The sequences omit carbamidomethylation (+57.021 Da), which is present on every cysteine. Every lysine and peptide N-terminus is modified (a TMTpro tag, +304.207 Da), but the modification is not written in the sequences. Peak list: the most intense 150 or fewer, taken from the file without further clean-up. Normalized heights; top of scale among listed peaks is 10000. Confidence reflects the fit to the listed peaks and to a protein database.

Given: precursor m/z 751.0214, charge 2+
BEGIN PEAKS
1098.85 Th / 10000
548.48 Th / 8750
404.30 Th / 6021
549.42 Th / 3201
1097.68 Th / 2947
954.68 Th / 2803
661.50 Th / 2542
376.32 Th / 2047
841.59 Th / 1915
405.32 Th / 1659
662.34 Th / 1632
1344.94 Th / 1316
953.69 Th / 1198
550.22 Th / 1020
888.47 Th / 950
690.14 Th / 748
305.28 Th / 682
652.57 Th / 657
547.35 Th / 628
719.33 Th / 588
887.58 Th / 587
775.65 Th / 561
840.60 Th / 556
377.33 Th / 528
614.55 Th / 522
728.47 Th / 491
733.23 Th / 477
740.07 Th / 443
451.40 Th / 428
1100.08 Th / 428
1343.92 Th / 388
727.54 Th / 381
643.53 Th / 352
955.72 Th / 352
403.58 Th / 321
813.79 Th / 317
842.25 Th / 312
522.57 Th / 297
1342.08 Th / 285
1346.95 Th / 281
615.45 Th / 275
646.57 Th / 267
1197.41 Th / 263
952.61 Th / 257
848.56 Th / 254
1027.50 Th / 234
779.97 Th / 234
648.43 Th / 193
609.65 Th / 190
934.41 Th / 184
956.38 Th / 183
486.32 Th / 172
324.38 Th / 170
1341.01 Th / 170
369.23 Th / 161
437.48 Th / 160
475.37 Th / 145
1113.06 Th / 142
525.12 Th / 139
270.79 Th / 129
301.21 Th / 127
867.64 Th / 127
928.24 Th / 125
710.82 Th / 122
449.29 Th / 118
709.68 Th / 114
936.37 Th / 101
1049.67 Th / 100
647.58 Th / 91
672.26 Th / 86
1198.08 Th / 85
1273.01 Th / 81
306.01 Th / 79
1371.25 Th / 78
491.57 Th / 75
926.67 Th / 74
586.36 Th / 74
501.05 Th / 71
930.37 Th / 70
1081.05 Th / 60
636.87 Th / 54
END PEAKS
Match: VPILIIPK
Reliability: 0.99
Calculated monoisotopic mass: 1500.0300 Da; Mass error: -1.2 ppm; Bonds covered: 6 of 7; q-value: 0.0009; Protein: Transcription factor HIVEP2 (HIVEP2, P31629); Location: 325-332; Precursor neutral mass: 1500.028 Da; Order not fixed by the main ion series: P2-I3
Assignments: 548.48 y2, 404.30 b1, 549.42 y2 13C, 1097.68 y7, 661.50 y3, 376.32 a1, 405.32 b1 13C, 953.69 b6, 887.58 y5, 840.60 b5, 614.55 b3, 451.40 y1, 727.54 b4, 643.53 y3-H2O, 615.45 b3 13C

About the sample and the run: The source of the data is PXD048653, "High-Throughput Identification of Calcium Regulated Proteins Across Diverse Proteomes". Derived from Homo sapiens. Conditions of this sample: strain: HEK293T; material: cell lysate, soluble fraction after heating; treatment: thermal gradient 42-62 °C (PISA); fraction: 2. The peptides come from proteins digested with trypsin. The spectra come from Orbitrap Eclipse, and fragmentation was by CID. Fragment tolerance: 0.5 m/z.